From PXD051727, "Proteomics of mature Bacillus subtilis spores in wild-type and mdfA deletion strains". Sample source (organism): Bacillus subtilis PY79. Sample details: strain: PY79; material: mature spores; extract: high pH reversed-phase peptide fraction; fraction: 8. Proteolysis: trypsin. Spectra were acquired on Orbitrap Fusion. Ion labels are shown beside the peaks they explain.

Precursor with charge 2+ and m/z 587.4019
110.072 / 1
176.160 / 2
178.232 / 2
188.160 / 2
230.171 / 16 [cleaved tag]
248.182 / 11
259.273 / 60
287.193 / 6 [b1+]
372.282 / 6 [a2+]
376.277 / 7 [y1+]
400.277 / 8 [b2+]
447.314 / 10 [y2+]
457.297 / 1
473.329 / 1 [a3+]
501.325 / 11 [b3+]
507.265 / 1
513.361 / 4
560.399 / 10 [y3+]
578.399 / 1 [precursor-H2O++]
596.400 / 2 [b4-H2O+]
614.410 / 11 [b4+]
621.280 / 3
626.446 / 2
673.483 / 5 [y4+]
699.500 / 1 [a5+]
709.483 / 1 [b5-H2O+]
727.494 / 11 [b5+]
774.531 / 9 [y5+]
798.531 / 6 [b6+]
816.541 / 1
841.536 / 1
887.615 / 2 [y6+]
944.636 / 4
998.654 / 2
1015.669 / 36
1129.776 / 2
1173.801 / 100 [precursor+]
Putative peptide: [+229.1629]-GITILAK[+229.1629]
Estimated probability: 99%
Modifications: a TMT 6/10/11-plex tag on the N-terminus and a TMT 6/10/11-plex tag on K7
Chemical formula: C49[13C]8H102N10[15N]2O13
Theoretical neutral mass: 1172.7898 Da
Error: -0.5 ppm
Protein match: Large ribosomal subunit assembly factor BipA (bipA, O07631)
Position in protein: 55-61
Protein's organism: Bacillus subtilis
Measured neutral mass: 1172.789 Da
Order not fixed by the main ion series: none